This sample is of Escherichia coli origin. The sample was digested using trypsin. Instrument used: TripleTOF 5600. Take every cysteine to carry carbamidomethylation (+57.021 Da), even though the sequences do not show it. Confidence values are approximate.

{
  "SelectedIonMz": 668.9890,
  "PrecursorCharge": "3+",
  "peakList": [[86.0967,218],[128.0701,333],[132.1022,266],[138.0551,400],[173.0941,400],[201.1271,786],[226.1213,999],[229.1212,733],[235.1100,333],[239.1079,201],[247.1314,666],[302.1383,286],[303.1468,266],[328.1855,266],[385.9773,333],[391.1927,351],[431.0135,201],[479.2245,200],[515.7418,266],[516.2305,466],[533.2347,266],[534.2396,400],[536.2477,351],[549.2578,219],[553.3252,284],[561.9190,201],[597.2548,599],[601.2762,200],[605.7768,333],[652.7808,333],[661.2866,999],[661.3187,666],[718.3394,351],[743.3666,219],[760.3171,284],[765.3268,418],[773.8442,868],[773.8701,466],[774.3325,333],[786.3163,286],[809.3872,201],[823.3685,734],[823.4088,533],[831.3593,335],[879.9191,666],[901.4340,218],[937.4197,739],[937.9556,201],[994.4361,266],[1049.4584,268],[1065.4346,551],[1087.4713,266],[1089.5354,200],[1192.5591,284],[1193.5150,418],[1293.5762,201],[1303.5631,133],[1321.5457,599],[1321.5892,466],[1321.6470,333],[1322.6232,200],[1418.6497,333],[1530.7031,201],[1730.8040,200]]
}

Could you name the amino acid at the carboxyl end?
Residue: leucine or isoleucine (L/I).

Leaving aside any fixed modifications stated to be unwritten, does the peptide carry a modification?
No, nothing to report.

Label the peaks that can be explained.
132.1022 y1 | 247.1314 y2 | 235.1100 b2 | 786.3163 b7 | 1065.4346 b10 | 533.2347 b10^2+ | 1193.5150 b11 | 597.2548 b11^2+ | 1321.5457 b12 | 661.2866 b12^2+ | 773.8442 b14^2+ | 823.3685 b15^2+ | 879.9191 b16^2+ | 937.4197 b17^2+ | 229.1212 y2-H2O | 1303.5631 b12-H2O | 652.7808 b12-NH3^2+ | 765.3268 b14-NH3^2+ | 1293.5762 a12 | 328.1855 int. VLD | 86.0967 immonium L/I

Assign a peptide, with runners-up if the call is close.
YAGNEHNHAAQQPQVLDI
ID confidence: 0.99

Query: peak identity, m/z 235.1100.
m/z 235.1100 is labelled b2, which refers to the first 2 residues (YA), charge 1+.

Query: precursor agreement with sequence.
The theoretical m/z is 668.9889, which gives an error of +0.1 ppm.

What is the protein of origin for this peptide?
Large ribosomal subunit protein uL13 (rplM, P0AA12), residues 125 to 142.